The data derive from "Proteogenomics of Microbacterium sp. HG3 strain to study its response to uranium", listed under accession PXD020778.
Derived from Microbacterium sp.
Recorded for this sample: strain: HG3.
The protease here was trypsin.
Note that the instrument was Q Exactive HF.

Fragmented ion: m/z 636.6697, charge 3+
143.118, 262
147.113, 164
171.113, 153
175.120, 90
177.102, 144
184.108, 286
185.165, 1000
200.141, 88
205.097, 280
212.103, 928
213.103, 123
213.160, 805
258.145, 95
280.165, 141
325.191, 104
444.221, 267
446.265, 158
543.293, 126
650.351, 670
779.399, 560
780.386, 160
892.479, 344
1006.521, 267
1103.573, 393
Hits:
1. VLMSVGFAPNIEGFGLEK: 90%
Elemental formula: C88H138N20O25S; Precursor mass error: +0.5 ppm; Cleavages seen: 8 of 17; Order not fixed by the main ion series: V1-L2, M3-A8, G13-F14, G15-E17
Fragment ions:
143.118, 262 [internal GL-CO]
147.113, 164 [y1]
171.113, 153 [internal GL]
175.120, 90 [n/a]
177.102, 144 [internal GF-CO]
184.108, 286 [internal PN-CO]
185.165, 1000 [a2]
200.141, 88 [n/a]
205.097, 280 [internal GF]
212.103, 928 [internal PN]
213.103, 123 [n/a]
213.160, 805 [b2]
258.145, 95 [y2-H2O]
280.165, 141 [n/a]
325.191, 104 [n/a]
444.221, 267 [n/a]
446.265, 158 [y4]
543.293, 126 [y10-H2O^2+]
650.351, 670 [y6]
779.399, 560 [y7]
780.386, 160 [n/a]
892.479, 344 [y8]
1006.521, 267 [y9]
1103.573, 393 [y10]